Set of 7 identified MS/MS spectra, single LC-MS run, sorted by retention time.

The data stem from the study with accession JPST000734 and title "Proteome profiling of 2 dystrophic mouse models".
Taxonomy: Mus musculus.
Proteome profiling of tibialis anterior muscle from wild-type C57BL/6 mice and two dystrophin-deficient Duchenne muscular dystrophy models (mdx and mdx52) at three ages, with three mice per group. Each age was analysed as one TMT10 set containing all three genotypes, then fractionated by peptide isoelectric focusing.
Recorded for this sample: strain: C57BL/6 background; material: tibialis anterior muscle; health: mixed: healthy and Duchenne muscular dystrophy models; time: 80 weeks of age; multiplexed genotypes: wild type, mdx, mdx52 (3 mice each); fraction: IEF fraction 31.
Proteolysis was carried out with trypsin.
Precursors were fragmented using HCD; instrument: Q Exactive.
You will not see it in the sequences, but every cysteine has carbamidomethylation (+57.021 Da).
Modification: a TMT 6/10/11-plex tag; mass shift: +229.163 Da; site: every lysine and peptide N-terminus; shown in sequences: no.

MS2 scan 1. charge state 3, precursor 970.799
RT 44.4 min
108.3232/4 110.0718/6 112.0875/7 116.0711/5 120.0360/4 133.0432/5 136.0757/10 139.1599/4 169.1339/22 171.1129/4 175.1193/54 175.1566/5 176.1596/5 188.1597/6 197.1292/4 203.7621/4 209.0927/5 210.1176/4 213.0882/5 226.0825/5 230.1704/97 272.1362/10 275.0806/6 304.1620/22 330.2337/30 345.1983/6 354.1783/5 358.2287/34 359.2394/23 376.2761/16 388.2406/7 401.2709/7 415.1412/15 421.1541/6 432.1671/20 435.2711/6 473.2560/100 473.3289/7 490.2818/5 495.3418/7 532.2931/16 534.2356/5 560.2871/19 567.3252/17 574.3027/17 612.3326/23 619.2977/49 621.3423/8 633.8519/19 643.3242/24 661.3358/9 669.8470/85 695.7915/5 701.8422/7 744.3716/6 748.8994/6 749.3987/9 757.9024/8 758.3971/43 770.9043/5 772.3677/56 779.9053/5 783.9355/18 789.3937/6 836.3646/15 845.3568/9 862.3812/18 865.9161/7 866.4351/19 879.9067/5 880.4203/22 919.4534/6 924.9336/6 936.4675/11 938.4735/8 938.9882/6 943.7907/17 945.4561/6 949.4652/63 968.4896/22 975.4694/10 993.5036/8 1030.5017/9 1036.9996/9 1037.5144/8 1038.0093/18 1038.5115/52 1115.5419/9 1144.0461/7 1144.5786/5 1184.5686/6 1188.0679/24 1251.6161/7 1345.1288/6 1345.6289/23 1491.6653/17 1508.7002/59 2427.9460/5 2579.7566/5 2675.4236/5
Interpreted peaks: 175.1193 [y1 +R], 619.2977 [y5], 862.3812 [y7 +NE], 975.4694 [y8 +I], 1251.6161 [y10 +YL], 1508.7002 [y12 +PC], 1038.0093 [y17++], 358.2287 [b1 +Q], 473.2560 [b2 +D], 560.2871 [b3 +S], 836.3646 [b5 +M[+15.9949]E], 701.8422 [b10++], 272.1362 [y2-NH3], 432.1671 [y3-NH3], 845.3568 [y7-NH3], 1491.6653 [y12-NH3], 643.3242 [b4-CH4SO], 772.3677 [b5-CH4SO], 968.4896 [b7-CH4SO], 330.2337 [a1], 532.2931 [a3], 949.4652 [precursor-CH4SO+++], 421.1541 [int(PCY)], 534.2356 [int(PCYL)], 567.3252 [int(PVVRD)], 112.0875 [imm R-NH3], 133.0432 [imm C(cam)], 136.0757 [imm Y], 230.1704 [whole tag]
Interpretation: QDSM[+15.9949]EPVVRDPCYLINEGICNR (prob. 90%)
Mods: oxidation on M4; Theoretical neutral mass: 2909.3673 Da; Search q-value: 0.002; Measured neutral mass: 2909.375 Da; Stretches of unproven order: M4-E5, P6-D10, P11-C12, Y13-L14, N16-E17, G18-N21

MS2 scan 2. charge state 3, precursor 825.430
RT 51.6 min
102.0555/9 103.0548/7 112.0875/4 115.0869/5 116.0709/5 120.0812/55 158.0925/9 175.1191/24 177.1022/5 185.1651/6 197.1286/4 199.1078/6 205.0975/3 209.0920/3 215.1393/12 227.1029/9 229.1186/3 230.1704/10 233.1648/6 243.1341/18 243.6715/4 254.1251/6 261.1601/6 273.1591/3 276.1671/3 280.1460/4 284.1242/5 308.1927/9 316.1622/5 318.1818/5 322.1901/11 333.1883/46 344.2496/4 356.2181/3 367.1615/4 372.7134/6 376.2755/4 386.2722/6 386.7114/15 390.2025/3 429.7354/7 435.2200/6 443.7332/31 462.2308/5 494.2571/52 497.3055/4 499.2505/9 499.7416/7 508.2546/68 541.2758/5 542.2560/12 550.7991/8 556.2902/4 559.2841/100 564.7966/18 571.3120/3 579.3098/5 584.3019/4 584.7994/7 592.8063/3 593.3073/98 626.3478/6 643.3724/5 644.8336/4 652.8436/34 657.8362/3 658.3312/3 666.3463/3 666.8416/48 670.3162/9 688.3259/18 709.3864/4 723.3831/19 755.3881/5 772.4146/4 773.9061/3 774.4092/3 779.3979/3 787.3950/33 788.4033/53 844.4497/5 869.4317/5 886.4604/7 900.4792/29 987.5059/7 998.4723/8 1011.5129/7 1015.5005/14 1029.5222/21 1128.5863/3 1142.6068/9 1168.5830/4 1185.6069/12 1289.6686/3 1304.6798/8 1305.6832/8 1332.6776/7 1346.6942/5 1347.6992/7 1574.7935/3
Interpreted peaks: 175.1191 [y1 +R], 276.1671 [y2 +T], 333.1883 [y3 +G], 462.2308 [y4 +E], 559.2841 [y5 +P], 280.1460 [y5++], 688.3259 [y6 +E], 787.3950 [y7 +V], 900.4792 [y8 +I], 1029.5222 [y9 +E], 1142.6068 [y10 +L], 1289.6686 [y11 +F], 1346.6942 [y12 +G], 386.2722 [b1 +R], 643.3724 [b3 +QE], 322.1901 [b3++], 772.4146 [b4 +E], 386.7114 [b4++], 886.4604 [b5 +N], 443.7332 [b5++], 1015.5005 [b6 +E], 508.2546 [b6++], 1128.5863 [b7 +L], 564.7966 [b7++], 1185.6069 [b8 +G], 593.3073 [b8++], 1332.6776 [b9 +F], 666.8416 [b9++], 723.3831 [b10++ +L], 1574.7935 [b11 +E], 844.4497 [b12++ +I], 158.0925 [y1-NH3], 316.1622 [y3-NH3], 541.2758 [y5-H2O], 542.2560 [y5-NH3], 670.3162 [y6-H2O], 1011.5129 [y9-H2O], 497.3055 [b2-NH3], 626.3478 [b3-NH3], 755.3881 [b4-NH3], 869.4317 [b5-NH3], 435.2200 [b5-NH3++], 998.4723 [b6-NH3], 499.2505 [b6-H2O++], 499.7416 [b6-NH3++], 1168.5830 [b8-NH3], 584.3019 [b8-H2O++], 584.7994 [b8-NH3++], 657.8362 [b9-H2O++], 658.3312 [b9-NH3++], 779.3979 [b11-NH3++], 987.5059 [a6], 1304.6798 [a9], 177.1022 [int(GF-CO)], 199.1078 [int(EP-CO)], 205.0975 [int(GF)], 209.0920 [int(EP-H2O)], 215.1393 [int(EL-CO)], 227.1029 [int(EP)], 229.1186 [int(VE)], 233.1648 [int(FL-CO)], 243.1341 [int(EL)], 261.1601 [int(FL)], 284.1242 [int(PEG)], 318.1818 [int(LGF)], 356.2181 [int(LEI)], 390.2025 [int(FLE)], 102.0555 [imm E], 112.0875 [imm R-NH3], 120.0812 [imm F], 230.1704 [whole tag], 1305.6832 [a9 isotope], 1347.6992 [y12 isotope]
Interpretation: RQEENELGFLEIVEPEGTR (prob. 99%)
Mods: only the fixed ones; Theoretical neutral mass: 2473.2652 Da; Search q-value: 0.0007; From protein: Protein prune homolog 2 (Prune2, Q52KR3); Species: Mus musculus; Measured neutral mass: 2473.268 Da; Stretches of unproven order: Q2-E3

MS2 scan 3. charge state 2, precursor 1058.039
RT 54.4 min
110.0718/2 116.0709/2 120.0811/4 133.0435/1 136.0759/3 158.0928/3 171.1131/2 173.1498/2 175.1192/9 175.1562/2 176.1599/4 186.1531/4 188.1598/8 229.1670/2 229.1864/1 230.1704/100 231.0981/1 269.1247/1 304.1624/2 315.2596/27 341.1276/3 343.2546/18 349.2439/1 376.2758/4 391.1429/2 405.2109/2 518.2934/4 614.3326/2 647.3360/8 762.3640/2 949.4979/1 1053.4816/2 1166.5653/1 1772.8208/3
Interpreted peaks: 175.1192 [y1 +R], 304.1624 [y2 +E], 405.2109 [y3 +T], 518.2934 [y4 +I], 647.3360 [y5 +E], 762.3640 [y6 +D], 1053.4816 [y8 +YQ], 1166.5653 [y9 +L], 1772.8208 [y14], 343.2546 [b1 +I], 949.4979 [b6], 158.0928 [y1-NH3], 315.2596 [a1], 120.0811 [imm F], 133.0435 [imm C(cam)], 136.0759 [imm Y], 230.1704 [whole tag]
Interpretation: IPTCFTLYQDEITER (prob. 99%)
Mods: only the fixed ones; Theoretical neutral mass: 2114.0557 Da; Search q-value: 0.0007; From protein: Autophagy protein 5 (Atg5, Q99J83); Species: Mus musculus; Measured neutral mass: 2114.063 Da; Stretches of unproven order: P2-T6, Y8-Q9

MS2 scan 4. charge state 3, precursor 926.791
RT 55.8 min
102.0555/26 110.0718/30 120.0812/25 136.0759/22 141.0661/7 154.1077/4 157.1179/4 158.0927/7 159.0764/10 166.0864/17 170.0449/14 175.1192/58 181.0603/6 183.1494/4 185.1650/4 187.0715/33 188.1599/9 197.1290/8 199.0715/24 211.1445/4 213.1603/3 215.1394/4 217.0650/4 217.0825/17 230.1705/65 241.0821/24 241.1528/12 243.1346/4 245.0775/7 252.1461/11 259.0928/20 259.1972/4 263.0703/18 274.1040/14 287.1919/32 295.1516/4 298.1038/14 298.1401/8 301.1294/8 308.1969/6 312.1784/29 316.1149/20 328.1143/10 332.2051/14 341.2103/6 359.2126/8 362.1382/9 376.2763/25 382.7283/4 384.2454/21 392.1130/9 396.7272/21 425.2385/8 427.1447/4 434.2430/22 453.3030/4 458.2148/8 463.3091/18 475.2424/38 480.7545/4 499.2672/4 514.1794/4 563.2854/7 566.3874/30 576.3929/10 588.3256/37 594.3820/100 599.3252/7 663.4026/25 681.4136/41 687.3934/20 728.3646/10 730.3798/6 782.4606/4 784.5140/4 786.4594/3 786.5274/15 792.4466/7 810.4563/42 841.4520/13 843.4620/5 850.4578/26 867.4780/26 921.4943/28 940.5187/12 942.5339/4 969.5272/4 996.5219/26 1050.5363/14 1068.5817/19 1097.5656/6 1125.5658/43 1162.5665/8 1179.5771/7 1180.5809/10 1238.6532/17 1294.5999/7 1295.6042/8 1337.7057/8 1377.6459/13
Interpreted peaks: 175.1192 [y1 +R], 312.1784 [y2 +H], 475.2424 [y3 +Y], 588.3256 [y4 +L], 687.3934 [y5 +V], 850.4578 [y6 +Y], 921.4943 [y7 +A], 1050.5363 [y8 +E], 1179.5771 [y9 +E], 1294.5999 [y10 +D], 287.1919 [b1 +G], 384.2454 [b2 +P], 594.3820 [b4 +PL], 681.4136 [b5 +S], 810.4563 [b6 +E], 867.4780 [b7 +G], 996.5219 [b8 +E], 1125.5658 [b9 +E], 1238.6532 [b10 +L], 1337.7057 [b11 +V], 158.0927 [y1-NH3], 295.1516 [y2-NH3], 458.2148 [y3-NH3], 1377.6459 [y11-CH4SO], 663.4026 [b5-H2O], 792.4466 [b6-H2O], 259.1972 [a1], 453.3030 [a3], 566.3874 [a4], 782.4606 [a6], 1097.5656 [a9], 159.0764 [int(EG-CO)], 183.1494 [int(PL-CO)], 185.1650 [int(LV-CO)], 187.0715 [int(EG)], 199.0715 [int(SE-H2O)], 211.1445 [int(PL)], 213.1603 [int(LV)], 215.1394 [int(EL-CO)], 217.0825 [int(SE)], 241.0821 [int(EE-H2O)], 243.1346 [int(EL)], 245.0775 [int(DE)], 259.0928 [int(EE)], 263.0703 [int(M[+15.9949]D)], 274.1040 [int(SEG)], 298.1038 [int(EGE-H2O)], 301.1294 [int(YH)], 308.1969 [int(PPL)], 316.1149 [int(EGE)], 362.1382 [int(VM[+15.9949]D)], 392.1130 [int(M[+15.9949]DE)], 102.0555 [imm E], 110.0718 [imm H], 136.0759 [imm Y], 230.1705 [whole tag], 1295.6042 [y10 isotope]
Interpretation: GPPLSEGEELVM[+15.9949]DEEAYVLYHR (prob. 99%)
Mods: oxidation on M12; Theoretical neutral mass: 2777.3421 Da; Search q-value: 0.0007; From protein: Glutamate-rich WD repeat-containing protein 1 (Grwd1, Q810D6); Species: Mus musculus; Measured neutral mass: 2777.351 Da; Stretches of unproven order: P3-L4

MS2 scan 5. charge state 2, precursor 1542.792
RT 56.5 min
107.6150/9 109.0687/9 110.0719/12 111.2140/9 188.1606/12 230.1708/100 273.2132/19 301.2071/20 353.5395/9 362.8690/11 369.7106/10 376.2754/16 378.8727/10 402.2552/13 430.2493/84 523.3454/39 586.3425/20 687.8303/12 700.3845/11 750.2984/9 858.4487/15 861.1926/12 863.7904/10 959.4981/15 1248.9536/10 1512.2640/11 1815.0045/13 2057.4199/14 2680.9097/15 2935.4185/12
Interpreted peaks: 376.2754 [y1 +K], 523.3454 [y2 +F], 301.2071 [b1 +A], 430.2493 [b2 +E], 586.3425 [b4 +VG], 700.3845 [b5 +N], 858.4487 [b7 +SA], 959.4981 [b8 +T], 273.2132 [a1], 402.2552 [a2], 230.1708 [whole tag]
Interpretation: AEVGNSATLSCEVAQAQTEVTWFK (prob. 90%)
Mods: only the fixed ones; Theoretical neutral mass: 3083.5639 Da; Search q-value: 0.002; From protein: Obscurin (Obscn, A2AAJ9); Species: Mus musculus; Measured neutral mass: 3083.569 Da; Stretches of unproven order: V3-G4, S6-A7, L9-W22

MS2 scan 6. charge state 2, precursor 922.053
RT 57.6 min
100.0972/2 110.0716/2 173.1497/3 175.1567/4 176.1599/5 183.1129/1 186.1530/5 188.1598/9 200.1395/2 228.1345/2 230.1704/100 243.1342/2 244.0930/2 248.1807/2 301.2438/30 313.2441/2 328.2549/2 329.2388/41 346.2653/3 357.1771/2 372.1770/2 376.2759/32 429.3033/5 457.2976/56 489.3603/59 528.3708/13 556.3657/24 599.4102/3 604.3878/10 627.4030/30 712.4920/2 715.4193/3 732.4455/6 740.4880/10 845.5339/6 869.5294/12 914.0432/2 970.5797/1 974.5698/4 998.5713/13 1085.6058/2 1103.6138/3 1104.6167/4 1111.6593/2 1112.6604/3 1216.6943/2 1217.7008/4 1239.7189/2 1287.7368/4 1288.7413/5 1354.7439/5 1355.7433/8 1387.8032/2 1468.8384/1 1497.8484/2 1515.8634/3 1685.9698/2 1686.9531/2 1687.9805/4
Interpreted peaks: 376.2759 [y1 +K], 489.3603 [y2 +L], 604.3878 [y3 +D], 732.4455 [y4 +Q], 845.5339 [y5 +L], 974.5698 [y6 +E], 1103.6138 [y7 +E], 1216.6943 [y8 +L], 1287.7368 [y9 +A], 329.2388 [b1 +V], 457.2976 [b2 +Q], 556.3657 [b3 +V], 627.4030 [b4 +A], 740.4880 [b5 +L], 869.5294 [b6 +E], 998.5713 [b7 +E], 1111.6593 [b8 +L], 1239.7189 [b9 +Q], 1354.7439 [b10 +D], 715.4193 [y4-NH3], 1085.6058 [y7-H2O], 1497.8484 [y11-NH3], 301.2438 [a1], 429.3033 [a2], 528.3708 [a3], 599.4102 [a4], 712.4920 [a5], 970.5797 [a7], 200.1395 [int(QV-CO)], 228.1345 [int(QV)], 243.1342 [int(LE)], 244.0930 [int(QD)], 357.1771 [int(LQD)], 372.1770 [int(LEE)], 230.1704 [whole tag], 1104.6167 [y7 isotope], 1112.6604 [b8 isotope], 1288.7413 [y9 isotope], 1355.7433 [b10 isotope]
Interpretation: VQVALEELQDLK (prob. 99%)
Mods: only the fixed ones; Theoretical neutral mass: 1842.0868 Da; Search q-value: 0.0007; From protein: Cytoplasmic dynein 1 heavy chain 1 (Dync1h1, Q9JHU4); Species: Mus musculus; Measured neutral mass: 1842.091 Da; Stretches of unproven order: none

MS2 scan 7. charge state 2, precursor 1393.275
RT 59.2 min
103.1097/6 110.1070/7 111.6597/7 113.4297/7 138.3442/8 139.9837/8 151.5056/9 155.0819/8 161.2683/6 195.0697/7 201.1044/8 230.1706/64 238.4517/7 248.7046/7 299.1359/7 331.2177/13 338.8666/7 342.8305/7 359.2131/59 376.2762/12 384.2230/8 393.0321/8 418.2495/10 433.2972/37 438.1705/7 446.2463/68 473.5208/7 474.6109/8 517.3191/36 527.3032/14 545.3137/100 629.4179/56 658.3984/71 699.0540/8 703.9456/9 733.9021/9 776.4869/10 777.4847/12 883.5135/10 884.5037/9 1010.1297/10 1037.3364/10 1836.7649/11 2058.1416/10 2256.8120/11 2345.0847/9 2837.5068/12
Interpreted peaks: 376.2762 [y1 +K], 433.2972 [y2 +G], 629.4179 [y4 +PV], 776.4869 [y5 +F], 359.2131 [b1 +E], 446.2463 [b2 +S], 545.3137 [b3 +V], 658.3984 [b4 +L], 883.5135 [b7 +PGA], 527.3032 [b3-H2O], 331.2177 [a1], 418.2495 [a2], 517.3191 [a3], 155.0819 [int(PG)], 299.1359 [int(PGSG)], 230.1706 [whole tag]
Interpretation: ESVLPGAPGSGLESSLAEVFPVGK (prob. 90%)
Mods: only the fixed ones; Theoretical neutral mass: 2784.5315 Da; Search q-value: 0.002; From protein: Fructose-2,6-bisphosphatase TIGAR (Tigar, Q8BZA9); Species: Mus musculus; Measured neutral mass: 2784.535 Da; Stretches of unproven order: P5-A7, P8-V19, P21-V22